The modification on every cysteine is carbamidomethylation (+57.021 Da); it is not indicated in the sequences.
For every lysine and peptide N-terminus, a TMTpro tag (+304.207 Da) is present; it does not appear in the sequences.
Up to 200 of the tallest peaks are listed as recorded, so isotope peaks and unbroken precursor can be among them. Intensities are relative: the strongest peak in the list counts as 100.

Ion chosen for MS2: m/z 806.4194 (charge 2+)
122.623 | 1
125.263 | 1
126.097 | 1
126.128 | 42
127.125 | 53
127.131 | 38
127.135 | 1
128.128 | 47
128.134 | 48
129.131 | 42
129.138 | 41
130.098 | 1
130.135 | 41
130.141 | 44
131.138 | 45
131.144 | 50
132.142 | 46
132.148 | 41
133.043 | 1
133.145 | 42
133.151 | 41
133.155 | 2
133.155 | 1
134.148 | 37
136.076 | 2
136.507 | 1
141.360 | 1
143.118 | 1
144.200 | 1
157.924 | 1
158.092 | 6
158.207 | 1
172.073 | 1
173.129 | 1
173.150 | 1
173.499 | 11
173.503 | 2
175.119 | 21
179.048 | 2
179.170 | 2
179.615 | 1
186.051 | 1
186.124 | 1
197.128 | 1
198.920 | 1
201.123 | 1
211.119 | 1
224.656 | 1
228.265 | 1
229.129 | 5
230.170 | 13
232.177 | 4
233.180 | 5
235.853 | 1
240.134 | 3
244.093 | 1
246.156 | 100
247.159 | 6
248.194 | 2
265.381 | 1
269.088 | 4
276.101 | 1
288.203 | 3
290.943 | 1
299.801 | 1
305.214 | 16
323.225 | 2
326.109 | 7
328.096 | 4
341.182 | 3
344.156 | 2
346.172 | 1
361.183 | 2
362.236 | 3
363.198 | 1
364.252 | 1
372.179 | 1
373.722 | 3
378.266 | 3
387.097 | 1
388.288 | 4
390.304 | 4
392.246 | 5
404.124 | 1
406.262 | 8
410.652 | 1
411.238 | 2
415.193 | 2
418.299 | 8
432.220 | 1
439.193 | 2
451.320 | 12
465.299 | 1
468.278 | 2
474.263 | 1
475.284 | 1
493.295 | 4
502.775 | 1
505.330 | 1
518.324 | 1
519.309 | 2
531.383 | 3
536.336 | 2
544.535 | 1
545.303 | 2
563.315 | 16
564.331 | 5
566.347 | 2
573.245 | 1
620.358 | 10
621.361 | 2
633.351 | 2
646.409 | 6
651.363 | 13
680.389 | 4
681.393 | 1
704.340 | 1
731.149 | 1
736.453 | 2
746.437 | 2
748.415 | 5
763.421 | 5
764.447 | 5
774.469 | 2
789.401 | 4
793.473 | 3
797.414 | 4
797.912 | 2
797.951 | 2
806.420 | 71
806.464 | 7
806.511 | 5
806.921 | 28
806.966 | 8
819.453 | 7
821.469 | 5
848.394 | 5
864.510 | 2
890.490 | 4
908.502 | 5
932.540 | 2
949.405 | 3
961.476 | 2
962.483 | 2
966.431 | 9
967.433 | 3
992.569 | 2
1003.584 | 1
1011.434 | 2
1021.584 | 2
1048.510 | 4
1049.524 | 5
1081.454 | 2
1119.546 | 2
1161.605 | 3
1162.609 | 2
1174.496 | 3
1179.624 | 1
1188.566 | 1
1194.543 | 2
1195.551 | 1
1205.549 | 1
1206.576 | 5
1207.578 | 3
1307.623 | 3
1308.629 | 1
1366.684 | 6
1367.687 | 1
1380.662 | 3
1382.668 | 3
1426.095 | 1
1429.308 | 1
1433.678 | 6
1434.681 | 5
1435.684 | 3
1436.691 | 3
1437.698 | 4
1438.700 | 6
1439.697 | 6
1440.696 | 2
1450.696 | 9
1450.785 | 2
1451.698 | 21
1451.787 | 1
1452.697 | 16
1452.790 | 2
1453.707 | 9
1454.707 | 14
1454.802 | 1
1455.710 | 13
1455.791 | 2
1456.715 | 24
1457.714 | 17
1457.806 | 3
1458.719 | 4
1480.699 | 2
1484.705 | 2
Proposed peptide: LLDQCDLSTSR
How sure: 99%
Modified residues: only the fixed ones
Elemental formula: C60[13C]7H115N17[15N]2O24S
Monoisotopic mass: 1610.8259 Da
Error: -1.0 ppm
Explained intensity: 59%
Cleavages seen: 7 of 10
Precursor neutral mass: 1610.824 Da
Residues the ladder does not order: C5-D6, L7-S8, T9-S10
Peak identities: 126.128 reporter ion | 127.125 reporter ion | 127.131 reporter ion | 127.135 reporter ion | 128.128 reporter ion | 128.134 reporter ion | 129.131 reporter ion | 129.138 reporter ion | 130.135 reporter ion | 130.141 reporter ion | 131.138 reporter ion | 131.144 reporter ion | 132.142 reporter ion | 132.148 reporter ion | 133.043 immonium C(cam) | 133.145 reporter ion | 133.151 reporter ion | 133.155 reporter ion | 133.155 reporter ion | 134.148 reporter ion | 158.092 y1-NH3 | 175.119 y1 | 305.214 whole tag | 346.172 y3-NH3 | 363.198 y3 | 390.304 a1 | 418.299 b1 | 432.220 y4-H2O | 531.383 b2 | 545.303 y5-H2O | 563.315 y5 | 646.409 b3 | 774.469 b4 | 797.414 precursor-H2O++ | 797.912 precursor-H2O++ iso1 | 806.420 precursor++ | 806.921 precursor++ iso1 | 949.405 y8-NH3 | 966.431 y8 | 967.433 y8 iso1 | 1049.524 b6 | 1081.454 y9 | 1194.543 y10 | 1195.551 y10 iso1
Likely co-fragmented peptide: SLDQAINDK, charge 2, m/z 806.46; its peaks: 451.320 y1 | 505.330 b2 | 566.347 y2 | 620.358 b3 | 680.389 y3 | 748.415 b4 | 793.473 y4 | 819.453 b5 | 864.510 y5 | 932.540 b6 | 992.569 y6 | 1161.605 b8

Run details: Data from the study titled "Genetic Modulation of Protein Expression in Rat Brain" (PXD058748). The sample was sourced from Rattus norvegicus. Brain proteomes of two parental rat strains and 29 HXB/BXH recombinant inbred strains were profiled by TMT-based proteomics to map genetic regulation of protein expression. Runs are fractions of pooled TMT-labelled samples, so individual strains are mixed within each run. Sample conditions: material: whole brain. Proteins were subjected to digestion with trypsin. Spectra from Orbitrap Fusion, fragmentation method HCD.